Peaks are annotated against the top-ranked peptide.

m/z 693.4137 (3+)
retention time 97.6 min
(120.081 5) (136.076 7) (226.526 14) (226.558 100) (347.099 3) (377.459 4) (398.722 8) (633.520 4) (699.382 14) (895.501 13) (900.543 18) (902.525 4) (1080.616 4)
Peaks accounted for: y8 900.543 | b6 699.382 | b7²⁺ +P 398.722 | b8 +V 895.501 | Y immonium 136.076
Ranking:
- HYTLALPVLAVPITTIDLK - low
Precursor neutral mass: 2077.219 Da

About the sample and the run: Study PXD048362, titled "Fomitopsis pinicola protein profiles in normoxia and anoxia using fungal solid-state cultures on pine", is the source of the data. The sample derives from Fomitopsis pinicola. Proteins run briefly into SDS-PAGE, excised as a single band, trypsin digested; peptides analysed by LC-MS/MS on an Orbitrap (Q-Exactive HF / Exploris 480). Proteins were proteolysed with trypsin. Instrument | Orbitrap Exploris 480.